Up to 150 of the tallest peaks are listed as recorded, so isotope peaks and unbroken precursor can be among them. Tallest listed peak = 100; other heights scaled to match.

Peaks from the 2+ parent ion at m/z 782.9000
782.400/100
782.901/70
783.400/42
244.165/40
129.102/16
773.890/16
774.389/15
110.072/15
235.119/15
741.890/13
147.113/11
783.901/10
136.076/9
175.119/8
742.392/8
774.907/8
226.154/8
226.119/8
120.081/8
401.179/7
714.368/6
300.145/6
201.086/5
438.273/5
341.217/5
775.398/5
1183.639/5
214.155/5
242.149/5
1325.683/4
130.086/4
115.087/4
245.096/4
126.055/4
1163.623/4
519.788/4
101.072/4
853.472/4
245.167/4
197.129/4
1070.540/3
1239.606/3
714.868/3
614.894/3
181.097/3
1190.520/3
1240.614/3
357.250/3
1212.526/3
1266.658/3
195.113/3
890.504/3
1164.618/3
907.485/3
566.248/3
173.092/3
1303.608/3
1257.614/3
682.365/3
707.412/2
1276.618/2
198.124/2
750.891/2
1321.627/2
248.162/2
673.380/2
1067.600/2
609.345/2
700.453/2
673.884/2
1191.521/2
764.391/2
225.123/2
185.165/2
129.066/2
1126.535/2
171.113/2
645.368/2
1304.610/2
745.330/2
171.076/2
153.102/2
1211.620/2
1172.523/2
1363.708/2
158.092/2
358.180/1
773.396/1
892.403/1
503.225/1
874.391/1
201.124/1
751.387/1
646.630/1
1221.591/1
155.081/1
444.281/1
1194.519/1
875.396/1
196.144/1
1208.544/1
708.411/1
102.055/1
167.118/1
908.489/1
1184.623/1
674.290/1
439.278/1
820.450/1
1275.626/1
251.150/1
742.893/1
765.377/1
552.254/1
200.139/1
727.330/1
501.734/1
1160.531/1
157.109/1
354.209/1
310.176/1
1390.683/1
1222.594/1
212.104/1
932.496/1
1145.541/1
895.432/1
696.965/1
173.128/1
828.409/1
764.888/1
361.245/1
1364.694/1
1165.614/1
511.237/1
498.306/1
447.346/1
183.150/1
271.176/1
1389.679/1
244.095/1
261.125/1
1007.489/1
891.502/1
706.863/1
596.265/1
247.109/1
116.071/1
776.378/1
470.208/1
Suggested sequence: HPM[Oxidation]LYSFQTSLPK
How sure: good, 90%
Mods: oxidation on M3
Elemental formula: C72H109N17O20S
Calculated mass: 1563.7756 Da
Precursor error: +6.3 ppm
Share of listed intensity explained: 33%
Bond coverage: 11 of 12
Source protein: Carnitine O-palmitoyltransferase 1, muscle isoform (CPT1B, Q92523)
Location: 163-175
Measured neutral mass: 1563.785 Da
Explained peaks: 101.072 = imm Q | 110.072 = imm H | 120.081 = imm F | 129.102 = y1-H2O | 130.086 = y1-NH3 | 136.076 = imm Y | 147.113 = y1 | 173.128 = SL-CO internal | 201.124 = SL internal | 226.154 = y2-H2O | 235.119 = b2 | 244.165 = y2 | 245.096 = PM[Oxidation] internal | 245.167 = y2 isotope | 261.125 = M[Oxidation]L internal | 357.250 = y3 | 358.180 = PM[Oxidation]L internal | 444.281 = y4 | 501.734 = b8-H2O 2+ | 552.254 = b9-H2O 2+ | 596.265 = b10-NH3 2+ | 673.380 = y6 | 682.365 = y12-CH4SO 2+ | 714.368 = y12 2+ | 714.868 = y12 2+ isotope | 727.330 = b6-H2O | 745.330 = b6 | 750.891 = prec-CH4SO 2+ | 751.387 = prec-CH4SO 2+ isotope | 773.890 = prec-H2O 2+ | 774.389 = prec-H2O 2+ isotope | 820.450 = y7 | 828.409 = b7-CH4SO | 874.391 = b7-H2O | 875.396 = b7-H2O isotope | 892.403 = b7 | 907.485 = y8 | 908.489 = y8 isotope | 1070.540 = y9 | 1183.639 = y10 | 1190.520 = b10-H2O | 1191.521 = b10-H2O isotope | 1208.544 = b10 | 1303.608 = b11-H2O | 1304.610 = b11-H2O isotope | 1321.627 = b11

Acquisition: organism=Homo sapiens. Conditions of this sample: material: ejaculated spermatozoa. Digested with trypsin. Spectra were acquired by HCD fragmentation.